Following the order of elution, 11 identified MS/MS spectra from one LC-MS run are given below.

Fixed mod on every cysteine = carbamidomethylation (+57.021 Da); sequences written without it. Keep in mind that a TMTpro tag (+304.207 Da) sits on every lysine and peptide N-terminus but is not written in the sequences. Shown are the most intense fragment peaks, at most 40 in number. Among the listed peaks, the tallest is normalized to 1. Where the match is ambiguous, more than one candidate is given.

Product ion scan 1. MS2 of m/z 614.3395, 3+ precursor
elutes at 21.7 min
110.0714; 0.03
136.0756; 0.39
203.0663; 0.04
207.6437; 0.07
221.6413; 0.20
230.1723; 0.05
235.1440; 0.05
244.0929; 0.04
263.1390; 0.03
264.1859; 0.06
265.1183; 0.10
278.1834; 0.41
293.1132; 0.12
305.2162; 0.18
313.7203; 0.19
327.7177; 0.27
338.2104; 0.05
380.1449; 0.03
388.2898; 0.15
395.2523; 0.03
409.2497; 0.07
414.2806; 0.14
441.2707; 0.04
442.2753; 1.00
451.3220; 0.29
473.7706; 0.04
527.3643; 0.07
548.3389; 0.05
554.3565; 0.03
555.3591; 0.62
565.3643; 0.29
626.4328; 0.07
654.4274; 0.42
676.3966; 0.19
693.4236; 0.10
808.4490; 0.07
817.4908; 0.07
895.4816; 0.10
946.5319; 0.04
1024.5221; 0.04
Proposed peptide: HLVYESDQNK
Confidence in the match: confident
Alternatives: none close
Peak identities:
immonium H	110.07
immonium Y	136.08
int SD	203.07
b_1++	221.64
int VY-CO	235.14
int DQ	244.09
int VY	263.14
int YE-CO	265.12
b_2++	278.18
int YE	293.11
whole tag	305.22
b_3++	327.72
int YES	380.14
b_4++	409.25
a_1+	414.28
b_1+	442.28
y_1+	451.32
b_5++	473.77
a_2+	527.36
y_2-NH3+	548.34
b_2+	555.36
y_2+	565.36
a_3+	626.43
b_3+	654.43
y_3-NH3+	676.40
y_3+	693.42
y_4+	808.45
b_4+	817.49
y_5+	895.48
b_5+	946.53
y_6+	1024.52

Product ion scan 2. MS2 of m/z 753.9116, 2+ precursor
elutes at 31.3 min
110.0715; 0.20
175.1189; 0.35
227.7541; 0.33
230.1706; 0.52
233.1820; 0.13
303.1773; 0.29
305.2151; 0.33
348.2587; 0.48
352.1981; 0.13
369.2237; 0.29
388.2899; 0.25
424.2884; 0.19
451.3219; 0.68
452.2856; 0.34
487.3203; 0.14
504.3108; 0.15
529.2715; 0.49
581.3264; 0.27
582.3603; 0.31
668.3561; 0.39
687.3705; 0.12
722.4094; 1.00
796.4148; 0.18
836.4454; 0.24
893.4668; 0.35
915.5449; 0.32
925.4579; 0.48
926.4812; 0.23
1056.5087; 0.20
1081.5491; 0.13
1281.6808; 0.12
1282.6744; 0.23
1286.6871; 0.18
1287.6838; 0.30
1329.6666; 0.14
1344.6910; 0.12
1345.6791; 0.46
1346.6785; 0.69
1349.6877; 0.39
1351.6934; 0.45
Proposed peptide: FESQEMK
Confidence in the match: confident
Alternatives: none close
Peak identities:
whole tag	305.22
a_1+	424.29
y_1+	451.32
b_1+	452.29
b_2+	581.33
y_2+	582.36
b_3+	668.36
b_4+	796.41
b_5+	925.46
y_5+	926.48
b_6+	1056.51

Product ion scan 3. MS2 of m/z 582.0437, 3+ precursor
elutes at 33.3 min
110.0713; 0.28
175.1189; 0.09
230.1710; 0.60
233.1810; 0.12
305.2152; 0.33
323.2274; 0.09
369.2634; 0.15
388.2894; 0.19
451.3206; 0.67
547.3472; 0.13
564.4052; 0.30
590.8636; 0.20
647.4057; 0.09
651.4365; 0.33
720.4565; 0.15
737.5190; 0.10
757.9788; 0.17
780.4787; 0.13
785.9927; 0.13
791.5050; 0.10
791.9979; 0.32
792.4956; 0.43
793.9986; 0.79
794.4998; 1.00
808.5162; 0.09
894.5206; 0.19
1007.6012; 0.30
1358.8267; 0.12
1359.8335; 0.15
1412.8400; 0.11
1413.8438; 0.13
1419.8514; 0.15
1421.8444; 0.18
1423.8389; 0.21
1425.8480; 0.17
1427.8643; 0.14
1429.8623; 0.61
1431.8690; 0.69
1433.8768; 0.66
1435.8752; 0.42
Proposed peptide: KLNESLK
Confidence in the match: confident
Alternatives: none close
Peak identities:
whole tag	305.22
b_1++	369.26
y_1+	451.32
b_4++	547.35
y_2+	564.41
b_5++	590.86
b_6++	647.41
y_3+	651.44
b_1+	737.52
y_4+	780.48
y_5+	894.52
y_6+	1007.60

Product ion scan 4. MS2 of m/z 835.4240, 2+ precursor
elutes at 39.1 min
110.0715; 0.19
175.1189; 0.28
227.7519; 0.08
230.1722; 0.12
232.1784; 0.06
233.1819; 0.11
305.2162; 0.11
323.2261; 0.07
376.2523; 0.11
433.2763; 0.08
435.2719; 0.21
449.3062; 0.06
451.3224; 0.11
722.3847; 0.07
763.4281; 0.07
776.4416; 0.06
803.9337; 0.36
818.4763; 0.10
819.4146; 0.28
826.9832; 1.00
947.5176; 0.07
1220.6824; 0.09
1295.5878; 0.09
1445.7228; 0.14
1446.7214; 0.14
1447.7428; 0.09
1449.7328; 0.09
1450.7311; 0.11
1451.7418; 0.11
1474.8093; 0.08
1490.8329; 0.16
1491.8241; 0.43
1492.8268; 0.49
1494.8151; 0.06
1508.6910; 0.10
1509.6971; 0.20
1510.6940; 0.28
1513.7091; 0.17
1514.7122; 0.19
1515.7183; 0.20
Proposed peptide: AAGAAESEEDFLR
Confidence in the match: fairly confident
Alternatives: none close
Peak identities:
y_1+	175.12
whole tag	305.22
b_1+	376.25
y_3+	435.27

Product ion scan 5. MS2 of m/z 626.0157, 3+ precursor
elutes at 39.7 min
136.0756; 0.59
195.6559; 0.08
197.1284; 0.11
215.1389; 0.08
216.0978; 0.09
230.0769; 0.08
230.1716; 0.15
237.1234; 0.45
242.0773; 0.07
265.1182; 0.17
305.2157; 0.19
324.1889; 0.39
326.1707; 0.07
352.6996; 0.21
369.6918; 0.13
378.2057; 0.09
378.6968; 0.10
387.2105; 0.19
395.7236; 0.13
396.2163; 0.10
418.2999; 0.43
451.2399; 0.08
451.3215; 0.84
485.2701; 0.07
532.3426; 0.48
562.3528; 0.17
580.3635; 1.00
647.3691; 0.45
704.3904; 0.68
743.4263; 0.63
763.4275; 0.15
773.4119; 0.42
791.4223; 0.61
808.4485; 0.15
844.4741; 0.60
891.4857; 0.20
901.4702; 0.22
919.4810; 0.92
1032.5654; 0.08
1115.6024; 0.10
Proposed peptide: LNDGSQITYEK
Confidence in the match: confident
Alternatives: none close
Peak identities:
immonium Y	136.08
int IT-H2O	197.13
int IT	215.14
int SQ	216.10
int ND	230.08
int TY-CO	237.12
int TY	265.12
whole tag	305.22
int ITY	378.21
b_1+	418.30
y_1+	451.32
b_2+	532.34
y_2-H2O+	562.35
y_2+	580.36
b_3+	647.37
b_4+	704.39
y_3+	743.43
a_5+	763.43
b_5-H2O+	773.41
b_5+	791.42
y_4+	844.47
a_6+	891.49
b_6-H2O+	901.47
b_6+	919.48
b_7+	1032.57
b_8-H2O+	1115.60

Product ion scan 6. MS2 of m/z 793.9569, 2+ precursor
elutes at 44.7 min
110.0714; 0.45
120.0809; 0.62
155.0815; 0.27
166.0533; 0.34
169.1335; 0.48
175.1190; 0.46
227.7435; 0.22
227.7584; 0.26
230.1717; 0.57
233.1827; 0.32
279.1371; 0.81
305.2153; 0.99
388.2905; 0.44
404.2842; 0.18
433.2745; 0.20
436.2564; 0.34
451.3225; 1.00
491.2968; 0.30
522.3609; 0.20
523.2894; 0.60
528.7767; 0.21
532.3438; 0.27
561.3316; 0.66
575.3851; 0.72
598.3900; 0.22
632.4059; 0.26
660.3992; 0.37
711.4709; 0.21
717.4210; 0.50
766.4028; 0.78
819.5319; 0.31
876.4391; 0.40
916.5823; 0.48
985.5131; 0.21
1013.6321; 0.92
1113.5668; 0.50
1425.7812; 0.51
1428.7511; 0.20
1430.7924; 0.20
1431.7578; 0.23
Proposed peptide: QDAQELFK
Confidence in the match: fairly confident
Alternatives: none close
Peak identities:
immonium F	120.08
whole tag	305.22
b_1+	433.27
y_1+	451.32
y_2+	598.39
y_3+	711.47
b_5+	876.44

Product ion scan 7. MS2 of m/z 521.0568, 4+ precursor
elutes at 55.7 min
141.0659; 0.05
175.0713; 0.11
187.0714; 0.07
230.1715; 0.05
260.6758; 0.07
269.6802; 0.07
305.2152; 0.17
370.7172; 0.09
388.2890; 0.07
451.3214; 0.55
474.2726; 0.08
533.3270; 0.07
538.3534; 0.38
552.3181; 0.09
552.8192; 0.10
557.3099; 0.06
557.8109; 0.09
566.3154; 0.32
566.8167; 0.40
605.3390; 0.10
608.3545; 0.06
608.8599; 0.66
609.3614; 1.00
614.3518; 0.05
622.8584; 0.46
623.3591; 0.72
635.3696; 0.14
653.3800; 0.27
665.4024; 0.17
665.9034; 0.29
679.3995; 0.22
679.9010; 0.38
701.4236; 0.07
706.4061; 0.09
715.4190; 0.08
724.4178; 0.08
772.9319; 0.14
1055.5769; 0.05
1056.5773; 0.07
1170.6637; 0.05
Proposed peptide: WNVSRPSLLADSK
Confidence in the match: confident
Alternatives: none close
Peak identities:
y_2-H2O++	260.68
y_2++	269.68
whole tag	305.22
y_1+	451.32
b_5++	474.27
y_2+	538.35
b_7-H2O++	557.31
b_7++	566.32
b_7++ 13C	566.82
b_2+	605.34
b_8++	622.86
y_3-H2O+	635.37
y_3+	653.38
b_9++	679.40
y_4-H2O+	706.41
y_4+	724.42

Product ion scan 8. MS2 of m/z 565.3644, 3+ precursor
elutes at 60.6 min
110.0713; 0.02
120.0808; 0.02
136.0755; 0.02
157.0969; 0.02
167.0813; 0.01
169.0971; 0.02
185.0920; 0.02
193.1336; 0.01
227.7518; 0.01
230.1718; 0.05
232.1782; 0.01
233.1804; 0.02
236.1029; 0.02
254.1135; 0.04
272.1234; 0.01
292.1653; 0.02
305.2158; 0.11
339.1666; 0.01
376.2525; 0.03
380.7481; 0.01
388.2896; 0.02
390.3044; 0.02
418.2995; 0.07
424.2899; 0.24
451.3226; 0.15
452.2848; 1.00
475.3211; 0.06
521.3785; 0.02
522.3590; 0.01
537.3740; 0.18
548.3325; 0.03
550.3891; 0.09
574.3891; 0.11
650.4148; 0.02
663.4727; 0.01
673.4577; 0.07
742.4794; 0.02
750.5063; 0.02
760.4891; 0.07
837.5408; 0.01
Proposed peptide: AVVVSPSSLVK
Confidence in the match: confident
Alternatives: none close
Peak identities:
int SPS-H2O	254.11
int SPS	272.12
whole tag	305.22
b_1+	376.25
y_1+	451.32
b_2+	475.32
y_2+	550.39
b_3+	574.39
y_3+	663.47
b_4+	673.46
b_5-H2O+	742.48
y_4+	750.51
b_5+	760.49
y_5+	837.54

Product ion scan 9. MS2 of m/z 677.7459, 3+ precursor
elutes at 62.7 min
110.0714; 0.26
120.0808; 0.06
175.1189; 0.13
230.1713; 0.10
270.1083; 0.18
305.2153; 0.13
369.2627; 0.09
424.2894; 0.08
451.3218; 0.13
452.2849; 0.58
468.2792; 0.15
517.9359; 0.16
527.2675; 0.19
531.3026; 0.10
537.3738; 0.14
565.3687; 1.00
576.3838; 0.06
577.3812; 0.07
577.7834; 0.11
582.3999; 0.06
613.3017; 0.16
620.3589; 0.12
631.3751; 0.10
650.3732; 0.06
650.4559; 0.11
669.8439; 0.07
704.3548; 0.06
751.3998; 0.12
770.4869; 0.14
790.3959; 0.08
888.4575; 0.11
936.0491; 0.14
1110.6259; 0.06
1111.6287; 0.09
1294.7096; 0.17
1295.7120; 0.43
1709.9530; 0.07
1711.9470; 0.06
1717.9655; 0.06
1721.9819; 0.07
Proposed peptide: KPSPQDIAQAVLR
Confidence in the match: fairly confident
Alternatives: none close
Peak identities:
y_1+	175.12
whole tag	305.22
b_1++	369.26
b_6++	631.38
y_7+	770.49
y_10+	1110.63
y_12+	1294.71

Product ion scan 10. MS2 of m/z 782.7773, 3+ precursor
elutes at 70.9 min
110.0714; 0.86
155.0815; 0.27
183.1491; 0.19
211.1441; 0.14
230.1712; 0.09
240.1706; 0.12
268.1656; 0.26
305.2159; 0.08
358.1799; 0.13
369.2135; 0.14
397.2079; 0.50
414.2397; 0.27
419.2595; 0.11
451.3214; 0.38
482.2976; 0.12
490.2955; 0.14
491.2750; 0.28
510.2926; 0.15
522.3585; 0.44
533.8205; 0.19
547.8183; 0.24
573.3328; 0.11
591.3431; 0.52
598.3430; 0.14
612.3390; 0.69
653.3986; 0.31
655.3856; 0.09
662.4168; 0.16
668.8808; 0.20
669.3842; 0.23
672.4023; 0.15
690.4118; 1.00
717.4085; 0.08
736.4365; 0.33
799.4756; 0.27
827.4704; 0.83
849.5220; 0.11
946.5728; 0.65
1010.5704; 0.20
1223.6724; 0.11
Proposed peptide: NATVHPGLELPLM(ox)MAK
Confidence in the match: fairly confident
Alternatives: NATVHPGLELPLMM(ox)AK (doubtful)
Peak identities (top candidate):
immonium H	110.07
int PG	155.08
int LP-CO	183.15
int LP	211.14
int PGL	268.17
whole tag	305.22
int PLM(ox)	358.18
int PGLE	397.21
b_5++	414.24
b_1+	419.26
y_1+	451.32
b_2+	490.30
b_7++	491.28
int PGLEL	510.29
y_2+	522.36
b_8++	547.82
b_3-H2O+	573.33
b_3+	591.34
b_9++	612.34
y_3+	653.40
a_4+	662.42
b_10++	668.88
b_10++ 13C	669.38
b_4-H2O+	672.40
b_4+	690.41
b_11++	717.41
y_4-CH4SO+	736.44
a_5+	799.48
b_5+	827.47
y_5-CH4SO+	849.52
y_6-CH4SO+	946.57
y_6+	1010.57
b_9+	1223.67

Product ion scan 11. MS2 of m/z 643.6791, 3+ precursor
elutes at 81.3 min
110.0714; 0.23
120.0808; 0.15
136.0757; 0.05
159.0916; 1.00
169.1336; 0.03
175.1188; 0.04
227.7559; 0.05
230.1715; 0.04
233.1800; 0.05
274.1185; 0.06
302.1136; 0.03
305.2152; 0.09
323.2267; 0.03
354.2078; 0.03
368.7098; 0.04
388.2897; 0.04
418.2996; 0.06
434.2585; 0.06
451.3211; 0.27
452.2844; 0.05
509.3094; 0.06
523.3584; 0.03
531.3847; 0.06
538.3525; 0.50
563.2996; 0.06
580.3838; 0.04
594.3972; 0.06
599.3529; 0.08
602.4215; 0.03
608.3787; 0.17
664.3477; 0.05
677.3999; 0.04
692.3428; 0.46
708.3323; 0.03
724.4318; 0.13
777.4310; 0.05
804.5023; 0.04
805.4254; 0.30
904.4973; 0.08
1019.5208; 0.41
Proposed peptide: EEEIVDWWSK
Confidence in the match: confident
Alternatives: none close
Peak identities:
immonium W	159.09
int WS	274.12
int DW	302.11
whole tag	305.22
y_3-NH3++	354.21
b_1+	434.26
y_1+	451.32
y_2+	538.35
b_2+	563.30
a_3+	664.35
b_3+	692.34
y_3+	724.43
a_4+	777.43
b_4+	805.43
b_5+	904.50
b_6+	1019.52

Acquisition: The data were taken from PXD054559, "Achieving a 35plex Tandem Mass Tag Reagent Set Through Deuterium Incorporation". Sample species: Homo sapiens. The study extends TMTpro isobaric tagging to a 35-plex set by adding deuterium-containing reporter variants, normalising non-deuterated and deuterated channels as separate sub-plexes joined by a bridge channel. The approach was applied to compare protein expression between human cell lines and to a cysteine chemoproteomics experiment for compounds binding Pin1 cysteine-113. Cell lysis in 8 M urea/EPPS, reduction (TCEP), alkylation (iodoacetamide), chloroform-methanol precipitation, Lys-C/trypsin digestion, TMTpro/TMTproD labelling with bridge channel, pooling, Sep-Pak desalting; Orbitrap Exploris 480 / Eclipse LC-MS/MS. Experimental condition: material: cells. Digestion was done with trypsin. Ion dissociation was performed by HCD.